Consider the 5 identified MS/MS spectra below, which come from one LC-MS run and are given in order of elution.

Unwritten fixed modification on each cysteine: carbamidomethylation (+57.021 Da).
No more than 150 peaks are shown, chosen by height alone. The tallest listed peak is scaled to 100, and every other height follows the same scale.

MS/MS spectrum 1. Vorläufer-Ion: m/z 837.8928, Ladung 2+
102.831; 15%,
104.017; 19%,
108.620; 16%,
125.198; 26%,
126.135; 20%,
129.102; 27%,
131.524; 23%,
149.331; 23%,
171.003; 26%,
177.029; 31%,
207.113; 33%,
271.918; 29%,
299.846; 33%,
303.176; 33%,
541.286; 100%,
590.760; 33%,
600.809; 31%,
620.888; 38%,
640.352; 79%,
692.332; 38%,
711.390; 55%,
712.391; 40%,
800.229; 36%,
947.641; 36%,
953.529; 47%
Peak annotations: 303.18 (y2 +QR); 541.29 (y4 +HT); 640.35 (y5 +V); 711.39 (y6 +A); 953.53 (y8 +NK); 692.33 (y12 2+); 207.11 (a2); 712.39 (y6 13C)
Match: YAGGDEENKAVHTQR
Chance of being right: 0.90
Precursor mass error: -2.8 ppm; Share of listed intensity explained: 48%; Residues the ladder does not order: Y1-G3, G4-E7, N8-K9, H12-T13, Q14-R15

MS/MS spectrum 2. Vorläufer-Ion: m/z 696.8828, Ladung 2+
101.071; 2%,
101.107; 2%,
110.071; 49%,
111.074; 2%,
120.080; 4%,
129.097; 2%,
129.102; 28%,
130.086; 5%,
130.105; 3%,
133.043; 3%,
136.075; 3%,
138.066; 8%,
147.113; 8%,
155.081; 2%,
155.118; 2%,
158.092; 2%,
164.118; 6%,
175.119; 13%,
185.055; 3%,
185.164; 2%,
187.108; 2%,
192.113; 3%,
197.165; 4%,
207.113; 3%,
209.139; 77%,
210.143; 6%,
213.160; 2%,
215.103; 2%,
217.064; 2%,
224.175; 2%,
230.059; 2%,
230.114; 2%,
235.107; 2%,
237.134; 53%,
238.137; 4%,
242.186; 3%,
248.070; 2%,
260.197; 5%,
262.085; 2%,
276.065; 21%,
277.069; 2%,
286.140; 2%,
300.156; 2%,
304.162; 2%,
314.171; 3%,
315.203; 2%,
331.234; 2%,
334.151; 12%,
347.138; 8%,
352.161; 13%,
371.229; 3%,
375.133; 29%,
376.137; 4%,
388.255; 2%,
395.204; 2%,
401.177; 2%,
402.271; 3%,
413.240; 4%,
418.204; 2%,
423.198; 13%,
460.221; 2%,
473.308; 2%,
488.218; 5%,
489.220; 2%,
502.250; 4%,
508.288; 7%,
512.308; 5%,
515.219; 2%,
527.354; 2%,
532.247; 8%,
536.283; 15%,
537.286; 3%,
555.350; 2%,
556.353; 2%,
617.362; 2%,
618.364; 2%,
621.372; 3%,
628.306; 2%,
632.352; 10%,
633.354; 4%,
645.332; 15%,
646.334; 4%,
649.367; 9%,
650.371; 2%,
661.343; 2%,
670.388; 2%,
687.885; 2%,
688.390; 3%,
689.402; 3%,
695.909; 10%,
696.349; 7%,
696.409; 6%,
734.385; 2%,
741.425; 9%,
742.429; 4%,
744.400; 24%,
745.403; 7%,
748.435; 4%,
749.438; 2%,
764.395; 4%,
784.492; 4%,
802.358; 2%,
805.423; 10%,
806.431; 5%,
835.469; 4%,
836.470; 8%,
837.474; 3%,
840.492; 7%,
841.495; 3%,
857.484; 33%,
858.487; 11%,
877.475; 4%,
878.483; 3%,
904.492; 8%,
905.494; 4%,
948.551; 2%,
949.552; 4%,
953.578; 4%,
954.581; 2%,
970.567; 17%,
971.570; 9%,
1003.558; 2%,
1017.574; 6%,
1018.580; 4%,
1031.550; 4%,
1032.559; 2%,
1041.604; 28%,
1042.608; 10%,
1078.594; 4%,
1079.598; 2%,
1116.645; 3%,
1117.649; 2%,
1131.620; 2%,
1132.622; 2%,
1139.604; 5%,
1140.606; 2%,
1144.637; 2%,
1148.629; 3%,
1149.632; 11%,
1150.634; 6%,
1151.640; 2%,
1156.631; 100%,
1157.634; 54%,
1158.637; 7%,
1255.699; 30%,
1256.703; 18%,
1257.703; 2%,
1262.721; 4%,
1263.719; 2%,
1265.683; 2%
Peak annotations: 175.12 (y1 +R); 304.16 (y2 +E); 418.20 (y3 +N); 532.25 (y4 +N); 645.33 (y5 +I); 744.40 (y6 +V); 857.48 (y7 +L); 970.57 (y8 +L); 1041.60 (y9 +A); 1156.63 (y10 +D); 1255.70 (y11 +V); 237.13 (b2 +HV); 352.16 (b3 +D); 423.20 (b4 +A); 536.28 (b5 +L); 649.37 (b6 +L); 748.44 (b7 +V); 158.09 (y1-NH3); 401.18 (y3-NH3); 515.22 (y4-NH3); 628.31 (y5-NH3); 1139.60 (y10-NH3); 334.15 (b3-H2O); 209.14 (a2); 395.20 (a4); 508.29 (a5); 621.37 (a6); 185.16 (internal LV-CO); 187.11 (internal VD-CO); 213.16 (internal LV); 215.10 (internal VD); 286.14 (internal VDA); 300.16 (internal DAL); 413.24 (internal DALL); 110.07 (imm. H); 111.07 (imm. H 13C); 210.14 (a2 13C); 238.14 (b2 13C); 537.29 (b5 13C); 646.33 (y5 13C); 650.37 (b6 13C); 745.40 (y6 13C); 749.44 (b7 13C); 858.49 (y7 13C); 971.57 (y8 13C); 1042.61 (y9 13C); 1140.61 (y10-NH3 13C); 1157.63 (y10 13C); 1158.64 (y10 13C2); 1256.70 (y11 13C); 1257.70 (y11 13C2)
Match: HVDALLVINNER
Chance of being right: 0.99
Precursor mass error: -0.8 ppm; Share of listed intensity explained: 62%; Residues the ladder does not order: none
Likely interfering peptide: CDVLVAM[Oxidation]NAAALK [z=2] - 147.11 (y1); 260.20 (y2); 276.07 (b2); 331.23 (y3); 375.13 (b3); 402.27 (y4); 473.31 (y5); 488.22 (b4); 734.39 (y7); 805.42 (y8); 904.49 (y9); 1017.57 (y10); 1116.65 (y11)

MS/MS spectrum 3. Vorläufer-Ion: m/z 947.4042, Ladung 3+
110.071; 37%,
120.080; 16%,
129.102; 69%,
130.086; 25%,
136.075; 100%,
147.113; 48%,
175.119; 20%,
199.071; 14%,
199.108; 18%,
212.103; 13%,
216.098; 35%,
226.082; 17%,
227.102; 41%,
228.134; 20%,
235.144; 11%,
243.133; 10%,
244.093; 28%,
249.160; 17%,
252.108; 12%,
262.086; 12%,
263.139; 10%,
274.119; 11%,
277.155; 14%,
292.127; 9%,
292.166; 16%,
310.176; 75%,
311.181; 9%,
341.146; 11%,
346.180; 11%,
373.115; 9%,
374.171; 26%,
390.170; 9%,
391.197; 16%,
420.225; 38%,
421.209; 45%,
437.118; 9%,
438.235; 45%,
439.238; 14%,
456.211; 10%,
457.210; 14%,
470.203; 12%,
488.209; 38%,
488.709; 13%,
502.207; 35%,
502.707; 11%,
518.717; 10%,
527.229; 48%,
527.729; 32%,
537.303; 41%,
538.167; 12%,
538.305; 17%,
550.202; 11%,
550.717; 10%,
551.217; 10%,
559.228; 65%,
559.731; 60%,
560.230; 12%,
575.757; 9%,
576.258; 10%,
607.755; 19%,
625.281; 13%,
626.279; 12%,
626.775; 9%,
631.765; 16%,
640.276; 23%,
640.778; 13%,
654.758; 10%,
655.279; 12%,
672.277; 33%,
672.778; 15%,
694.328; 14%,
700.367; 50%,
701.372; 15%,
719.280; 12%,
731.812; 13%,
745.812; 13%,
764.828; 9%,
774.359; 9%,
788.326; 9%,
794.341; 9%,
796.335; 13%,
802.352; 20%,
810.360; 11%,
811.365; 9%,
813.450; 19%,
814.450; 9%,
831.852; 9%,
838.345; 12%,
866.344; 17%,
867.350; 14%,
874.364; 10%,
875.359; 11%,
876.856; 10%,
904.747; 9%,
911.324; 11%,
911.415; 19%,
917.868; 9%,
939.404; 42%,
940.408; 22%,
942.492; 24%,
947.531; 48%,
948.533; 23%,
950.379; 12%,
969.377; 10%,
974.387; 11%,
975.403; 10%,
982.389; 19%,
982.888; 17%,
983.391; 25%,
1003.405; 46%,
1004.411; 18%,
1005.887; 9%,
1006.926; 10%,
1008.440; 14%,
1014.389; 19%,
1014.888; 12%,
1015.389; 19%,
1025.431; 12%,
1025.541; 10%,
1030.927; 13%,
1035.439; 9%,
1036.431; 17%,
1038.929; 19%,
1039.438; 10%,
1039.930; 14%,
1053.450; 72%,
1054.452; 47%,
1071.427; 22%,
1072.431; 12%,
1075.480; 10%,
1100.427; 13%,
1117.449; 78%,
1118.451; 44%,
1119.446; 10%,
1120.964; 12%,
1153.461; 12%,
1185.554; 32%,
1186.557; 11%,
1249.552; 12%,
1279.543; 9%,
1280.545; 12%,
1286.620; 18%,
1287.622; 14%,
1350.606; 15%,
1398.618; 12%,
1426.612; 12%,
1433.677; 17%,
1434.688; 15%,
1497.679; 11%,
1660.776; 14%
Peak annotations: 147.11 (y1 +K); 310.18 (y2 +Y); 438.24 (y3 +Q); 537.30 (y4 +V); 700.37 (y5 +Y); 813.45 (y6 +L); 942.49 (y7 +E); 1249.55 (y9 +CM[Oxidation]); 625.28 (y9 2+); 1350.61 (y10 +T); 1497.68 (y11 +F); 244.09 (b2 +NE); 719.28 (b6); 866.34 (b7 +F); 1003.41 (b8 +H); 502.21 (b8 2+); 1117.45 (b9 +N); 559.23 (b9 2+); 607.76 (b10 2+ +P); 672.28 (b11 2+ +E); 745.81 (b12 2+ +F); 796.34 (b13 2+ +T); 1014.39 (b16 2+ +CM[Oxidation]E); 129.10 (y1-H2O); 130.09 (y1-NH3); 292.17 (y2-H2O); 420.23 (y3-H2O); 421.21 (y3-NH3); 1185.55 (y9-CH4SO); 1433.68 (y11-CH4SO); 226.08 (b2-H2O); 655.28 (b6-CH4SO); 802.35 (b7-CH4SO); 939.40 (b8-CH4SO); 1053.45 (b9-CH4SO); 1100.43 (b9-NH3); 550.72 (b9-NH3 2+); 1279.54 (b11-CH4SO); 1426.61 (b12-CH4SO); 216.10 (a2); 199.11 (internal PE-CO); 212.10 (internal NP); 227.10 (internal PE); 228.13 (internal VQ); 235.14 (internal YV-CO); 243.13 (internal EL); 249.16 (internal LY-CO); 252.11 (internal HN); 262.09 (internal TC); 263.14 (internal YV); 277.16 (internal LY); 292.13 (internal QY); 341.15 (internal NPE); 374.17 (internal PEF); 390.17 (internal M[Oxidation]EL); 391.20 (internal YVQ); 437.12 (internal CM[Oxidation]E); 538.17 (internal TCM[Oxidation]E); 550.20 (internal CM[Oxidation]EL); 110.07 (imm. H); 120.08 (imm. F); 136.08 (imm. Y); 311.18 (y2 13C); 439.24 (y3 13C); 502.71 (b8 2+ 13C); 538.31 (y4 13C); 551.22 (b9-NH3 2+ 13C); 559.73 (b9 2+ 13C); 560.23 (b9 2+ 13C2); 672.78 (b11 2+ 13C); 701.37 (y5 13C); 814.45 (y6 13C); 867.35 (b7 13C); 940.41 (b8-CH4SO 13C); 1004.41 (b8 13C); 1014.89 (b16 2+ 13C); 1015.39 (b16 2+ 13C2); 1054.45 (b9-CH4SO 13C); 1118.45 (b9 13C); 1119.45 (b9 13C2); 1186.56 (y9-CH4SO 13C); 1280.55 (b11-CH4SO 13C); 1434.69 (y11-CH4SO 13C)
Match: NEGM[Oxidation]DRFHNPEFTCM[Oxidation]ELYVQYK
Chance of being right: 0.99
Precursor mass error: -4.7 ppm; Share of listed intensity explained: 68%; Residues the ladder does not order: N1-E2, G3-R6, C14-M15

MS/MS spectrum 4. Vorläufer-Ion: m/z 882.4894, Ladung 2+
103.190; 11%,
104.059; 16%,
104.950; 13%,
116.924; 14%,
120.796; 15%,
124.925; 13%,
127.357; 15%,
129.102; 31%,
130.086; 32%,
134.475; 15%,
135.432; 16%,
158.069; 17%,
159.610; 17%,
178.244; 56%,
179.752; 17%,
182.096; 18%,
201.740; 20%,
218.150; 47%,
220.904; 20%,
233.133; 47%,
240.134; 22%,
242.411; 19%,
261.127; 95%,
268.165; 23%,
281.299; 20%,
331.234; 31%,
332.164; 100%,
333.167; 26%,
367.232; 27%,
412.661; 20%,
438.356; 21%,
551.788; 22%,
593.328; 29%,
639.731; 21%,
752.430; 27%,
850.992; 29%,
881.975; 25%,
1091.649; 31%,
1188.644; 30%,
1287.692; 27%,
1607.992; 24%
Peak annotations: 218.15 (y2 +AK); 331.23 (y3 +I); 593.33 (y5 +FD); 1091.65 (y10); 752.43 (y14 2+); 261.13 (b2 +M[Oxidation]L); 332.16 (b3 +A); 129.10 (y1-H2O); 130.09 (y1-NH3); 268.17 (b3-CH4SO); 367.23 (b4-CH4SO); 233.13 (a2); 333.17 (b3 13C)
Match: M[Oxidation]LAVQNGKLSIFDIAK
Chance of being right: 0.90
Precursor mass error: -0.5 ppm; Share of listed intensity explained: 49%; Residues the ladder does not order: M1-L2, V4-N6, G7-I11, F12-D13, A15-K16

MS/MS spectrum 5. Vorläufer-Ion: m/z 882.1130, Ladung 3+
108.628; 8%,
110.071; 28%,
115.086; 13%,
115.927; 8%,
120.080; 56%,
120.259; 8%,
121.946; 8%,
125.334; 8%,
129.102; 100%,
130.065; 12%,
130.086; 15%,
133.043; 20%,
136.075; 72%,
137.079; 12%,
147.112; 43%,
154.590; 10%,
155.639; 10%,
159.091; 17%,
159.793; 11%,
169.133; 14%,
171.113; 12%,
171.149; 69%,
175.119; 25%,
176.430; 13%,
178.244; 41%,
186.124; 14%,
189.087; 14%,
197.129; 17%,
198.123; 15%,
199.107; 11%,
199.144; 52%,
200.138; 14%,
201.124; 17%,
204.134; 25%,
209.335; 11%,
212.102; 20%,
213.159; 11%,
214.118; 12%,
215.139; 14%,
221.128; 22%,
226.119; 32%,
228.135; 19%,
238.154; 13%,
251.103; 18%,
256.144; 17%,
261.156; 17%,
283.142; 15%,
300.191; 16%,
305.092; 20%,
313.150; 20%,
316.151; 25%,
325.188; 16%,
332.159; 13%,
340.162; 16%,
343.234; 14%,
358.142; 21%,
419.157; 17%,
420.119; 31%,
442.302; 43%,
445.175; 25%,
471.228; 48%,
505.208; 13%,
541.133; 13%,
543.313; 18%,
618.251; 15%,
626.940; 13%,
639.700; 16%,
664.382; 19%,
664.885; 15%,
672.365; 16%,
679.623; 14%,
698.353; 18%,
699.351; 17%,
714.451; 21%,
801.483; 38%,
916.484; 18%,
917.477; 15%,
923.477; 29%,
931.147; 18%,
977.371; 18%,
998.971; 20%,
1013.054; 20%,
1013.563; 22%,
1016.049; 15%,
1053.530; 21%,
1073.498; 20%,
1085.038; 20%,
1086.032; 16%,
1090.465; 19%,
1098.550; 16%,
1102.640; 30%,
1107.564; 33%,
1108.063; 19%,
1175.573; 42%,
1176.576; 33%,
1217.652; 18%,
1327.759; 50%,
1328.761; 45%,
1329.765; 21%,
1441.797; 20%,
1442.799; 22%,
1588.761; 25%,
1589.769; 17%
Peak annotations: 147.11 (y1 +K); 442.30 (y4 +PVV); 714.45 (y7 +GSK); 801.48 (y8 +S); 1102.64 (y11 +STI); 1327.76 (y13 +PQ); 664.38 (y13 2+); 1441.80 (y14 +N); 1013.05 (y19 2+); 305.09 (b3 +CGS); 420.12 (b4 +D); 977.37 (b9); 129.10 (y1-H2O); 130.09 (y1-NH3); 543.31 (y11-NH3 2+); 133.04 (a1); 313.15 (internal PQS); 316.15 (internal SDL); 325.19 (internal INP); 340.16 (internal NPQ); 358.14 (internal PME); 445.18 (internal SPME); 471.23 (internal PMEL); 698.35 (internal PMELIN); 664.89 (y13 2+ 13C); 1013.56 (y19 2+ 13C); 1328.76 (y13 13C); 1329.77 (y13 13C2); 1442.80 (y14 13C)
Match: CGSDLSPMELINPQSTISGSKPVVK
Chance of being right: 0.99
Precursor mass error: -2.9 ppm; Share of listed intensity explained: 36%; Residues the ladder does not order: C1-S3, L5-S6, P7-E9, P13-Q14, S15-I17, G19-K21, P22-V24

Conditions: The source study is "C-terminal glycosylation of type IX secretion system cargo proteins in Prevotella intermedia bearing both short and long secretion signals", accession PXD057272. organism=Prevotella intermedia ATCC 25611 = DSM 20706. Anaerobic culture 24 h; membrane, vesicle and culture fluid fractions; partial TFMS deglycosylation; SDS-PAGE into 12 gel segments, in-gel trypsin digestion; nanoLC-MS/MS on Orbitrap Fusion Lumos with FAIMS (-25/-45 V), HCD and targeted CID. Recorded for this sample: strain: ATCC 25611; medium: brain-heart infusion and tryptic soy broth with hemin, vitamin K and cysteine; time: 24 h growth. Protein digestion was performed with trypsin. Note that the instrument was Orbitrap Fusion Lumos.